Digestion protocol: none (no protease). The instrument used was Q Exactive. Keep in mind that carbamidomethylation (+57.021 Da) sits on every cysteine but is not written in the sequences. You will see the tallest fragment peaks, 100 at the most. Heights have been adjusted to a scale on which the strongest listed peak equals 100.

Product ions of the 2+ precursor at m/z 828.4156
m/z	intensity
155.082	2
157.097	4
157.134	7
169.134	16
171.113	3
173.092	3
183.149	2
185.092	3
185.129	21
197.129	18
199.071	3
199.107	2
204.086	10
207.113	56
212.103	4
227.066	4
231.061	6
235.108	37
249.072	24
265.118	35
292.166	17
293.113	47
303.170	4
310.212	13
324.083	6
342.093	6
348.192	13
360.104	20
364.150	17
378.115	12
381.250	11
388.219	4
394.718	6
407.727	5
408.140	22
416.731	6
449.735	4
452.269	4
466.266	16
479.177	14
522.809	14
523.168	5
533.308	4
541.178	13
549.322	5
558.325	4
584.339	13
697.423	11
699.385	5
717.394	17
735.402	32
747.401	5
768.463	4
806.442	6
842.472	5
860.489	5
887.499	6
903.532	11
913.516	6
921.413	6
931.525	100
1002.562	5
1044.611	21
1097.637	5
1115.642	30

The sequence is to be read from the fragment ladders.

The precursor appears at m/z 828.4156 with charge 2+; its neutral mass is 1654.817 Da.

y series, read from the C-terminus, beginning at water plus a proton (19.018):
y2 249.072: +230.054 = possibly D + D
y3 378.115: +129.043 = E
y4 541.178: +163.063 = Y
y 921.413: +380.235 = unidentified residues
From the last y ion up to MH+: 734.41 = unidentified residues

b series, N-terminal end first, starting from the mass of a proton (1.007):
b2 185.129: +184.122 = a gap that could be A + L/I
b3 348.192: +163.063 = Y
b5 533.308: +185.116 = a gap that could be G + K
b7 735.402: +202.094 = a gap that could be A + M, or T + T
b9 931.525: +196.123 = a gap that could be P + V
b10 1044.611: +113.086 = L/I
b11 1115.642: +71.031 = A

Together the steps give (184.122 Da)Y(185.116 Da)(202.094 Da)(196.123 Da)LAYE(230.054 Da), with each open stretch written as its mass. Read L as L or I.

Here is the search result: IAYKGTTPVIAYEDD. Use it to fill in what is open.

184.122 Da is IA, whose residues add up to 184.121.
185.116 Da is KG, whose residues add up to 185.116.
202.094 Da is TT, whose residues add up to 202.095.
196.123 Da is PV, whose residues add up to 196.121.
230.054 Da is DD, whose residues add up to 230.054.
Whole peptide: calculated 1654.809 Da, measured 1654.817.

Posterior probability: 99%
Matched peaks: {"a2": 157.134, "internal-PV-28": 169.134, "internal-TP-28": 171.113, "b2": 185.129, "internal-PV": 197.129, "internal-TP": 199.107, "internal-AY-28": 207.113, "y2-18": 231.061, "internal-AY": 235.108, "y2": 249.072, "internal-YE-28": 265.118, "internal-YK": 292.166, "internal-YE": 293.113, "internal-PVI": 310.212, "b3": 348.192, "y3-18": 360.104, "internal-AYE": 364.150, "y3": 378.115, "internal-PVIA": 381.250, "internal-KGTT": 388.219, "b8-18(2+)": 407.727, "internal-YED": 408.140, "b8(2+)": 416.731, "b9(2+)": 466.266, "internal-AYED": 479.177, "b10(2+)": 522.809, "y4-18": 523.168, "b5": 533.308, "y4": 541.178, "b11-18(2+)": 549.322, "b11(2+)": 558.325, "b7-18": 717.394, "b7": 735.402, "a9": 903.532, "b9-18": 913.516, "y8": 921.413, "b9": 931.525, "b10": 1044.611, "b11-18": 1097.637, "b11": 1115.642}